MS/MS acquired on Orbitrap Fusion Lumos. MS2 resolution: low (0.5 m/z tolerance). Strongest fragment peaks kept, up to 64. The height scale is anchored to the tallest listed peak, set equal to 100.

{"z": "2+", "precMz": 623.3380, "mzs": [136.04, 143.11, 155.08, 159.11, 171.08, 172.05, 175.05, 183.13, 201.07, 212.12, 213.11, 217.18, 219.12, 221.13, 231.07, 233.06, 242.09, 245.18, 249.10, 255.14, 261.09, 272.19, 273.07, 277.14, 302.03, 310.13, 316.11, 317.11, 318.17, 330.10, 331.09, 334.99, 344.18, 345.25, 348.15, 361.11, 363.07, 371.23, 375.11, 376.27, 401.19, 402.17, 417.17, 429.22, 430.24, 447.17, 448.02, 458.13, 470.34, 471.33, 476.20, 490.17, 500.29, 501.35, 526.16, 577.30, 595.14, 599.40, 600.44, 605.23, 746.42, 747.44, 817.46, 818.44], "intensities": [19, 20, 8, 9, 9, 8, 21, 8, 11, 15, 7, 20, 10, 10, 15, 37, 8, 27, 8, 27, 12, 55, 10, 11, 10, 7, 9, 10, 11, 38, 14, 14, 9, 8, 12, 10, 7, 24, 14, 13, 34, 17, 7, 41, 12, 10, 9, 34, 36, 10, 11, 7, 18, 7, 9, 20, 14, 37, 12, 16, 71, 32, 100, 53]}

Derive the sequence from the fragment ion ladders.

The neutral mass of the precursor (m/z 623.3380, 2+) is 1244.661 Da.

y ions in order from the C-terminus, measured from water plus a proton (19.018):
y1 175.05: +156.03 = R
y2 272.19: +97.14 = P
y3 371.23: +99.04 = V
y4 470.34: +99.11 = V
y5 599.40: +129.06 = E
y6 746.42: +147.02 = F
y7 817.46: +71.04 = A
The gap from the last y ion to the whole peptide (MH+) is 428.21, which corresponds to an unread stretch

Series: b; read from: N-terminus; start: a proton (1.007):
b? 330.10: +329.09 = an unread stretch
b? 429.22: +99.12 = V
b? 500.29: +71.07 = A

So far the sequence reads [329.09 Da]VAFEVVPR, with masses in place of the unread parts.

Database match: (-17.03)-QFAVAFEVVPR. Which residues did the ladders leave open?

329.09 = (-17.03)-QFA (calculated 329.138)
The whole peptide comes to 1244.655 Da, against 1244.661 measured.

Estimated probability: 99%
Marked peaks:
m/z 175.05: y1
m/z 231.07: a2
m/z 242.09: b2-NH3
m/z 255.14: y2-NH3
m/z 272.19: y2
m/z 330.10: b3
m/z 371.23: y3
m/z 401.19: a4
m/z 429.22: b4
m/z 430.24: b4 13C
m/z 470.34: y4
m/z 471.33: y4 13C
m/z 500.29: b5
m/z 501.35: b5 13C
m/z 599.40: y5
m/z 600.44: y5 13C
m/z 746.42: y6
m/z 747.44: y6 13C
m/z 817.46: y7
m/z 818.44: y7 13C